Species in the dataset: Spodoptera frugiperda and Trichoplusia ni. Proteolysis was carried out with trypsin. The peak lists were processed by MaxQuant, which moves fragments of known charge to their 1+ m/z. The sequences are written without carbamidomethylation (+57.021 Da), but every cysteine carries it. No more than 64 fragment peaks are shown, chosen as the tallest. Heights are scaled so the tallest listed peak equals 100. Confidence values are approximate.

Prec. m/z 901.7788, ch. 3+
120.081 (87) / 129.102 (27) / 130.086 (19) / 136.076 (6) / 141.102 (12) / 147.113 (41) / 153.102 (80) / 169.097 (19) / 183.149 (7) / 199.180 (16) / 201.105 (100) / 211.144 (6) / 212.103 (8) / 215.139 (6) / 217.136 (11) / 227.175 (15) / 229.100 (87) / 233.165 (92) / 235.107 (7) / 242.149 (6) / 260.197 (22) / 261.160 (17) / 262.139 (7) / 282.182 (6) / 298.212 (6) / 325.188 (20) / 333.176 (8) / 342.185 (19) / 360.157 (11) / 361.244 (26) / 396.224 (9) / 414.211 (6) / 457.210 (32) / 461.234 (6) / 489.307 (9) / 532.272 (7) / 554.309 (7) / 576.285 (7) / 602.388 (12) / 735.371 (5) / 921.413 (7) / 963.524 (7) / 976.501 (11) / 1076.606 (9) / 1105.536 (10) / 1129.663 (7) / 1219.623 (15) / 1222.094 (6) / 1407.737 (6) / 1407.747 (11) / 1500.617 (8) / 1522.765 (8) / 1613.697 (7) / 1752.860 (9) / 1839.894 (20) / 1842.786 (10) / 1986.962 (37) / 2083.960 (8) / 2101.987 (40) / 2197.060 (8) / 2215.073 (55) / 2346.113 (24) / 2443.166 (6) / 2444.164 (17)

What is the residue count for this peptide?
Peptide length = 22 residues.

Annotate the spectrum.
internal-PM-CO = 201.11 | a2 = 233.17 | internal-PM = 229.10 | Imm-F = 120.08 | y18 = 2215.07 | y1 = 147.11 | y17 = 2101.99 | y16 = 1986.96 | internal-PMLD = 457.21 | y1-H2O = 129.10 | y3 = 361.24 | y19 = 2346.11 | y2 = 260.20 | y15 = 1839.89 | y1-NH3 = 130.09 | internal-IPM = 342.19 | b2 = 261.16 | y5 = 602.39 | y11 = 1407.75 | internal-MLD = 360.16 | b15-NH3 = 1842.79 | y14 = 1752.86 | y4 = 489.31 | y12 = 1522.77 | internal-IP-CO = 183.15 | y9 = 1129.66 | internal-FS = 235.11 | b15-H2O 2+ = 921.41 | internal-IP = 211.14 | Imm-Y = 136.08 | internal-LQ = 242.15 | y20 2+ = 1222.09 | y20 = 2443.17 | internal-TL = 215.14

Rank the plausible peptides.
#1 FIPMLDFSTEDYDREIELQTLK [firm, 99%]

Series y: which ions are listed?
y1, y2, y3, y4, y5, y9, y11, y12, y14, y15, y16, y17, y18, y19 and y20.

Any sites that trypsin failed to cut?
Missed sites: 1, after R14.

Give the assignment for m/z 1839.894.
m/z: 1839.894 | Ion: y15 | Description: the last 15 residues (STEDYDREIELQTLK), charge 1+

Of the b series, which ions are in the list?
b2.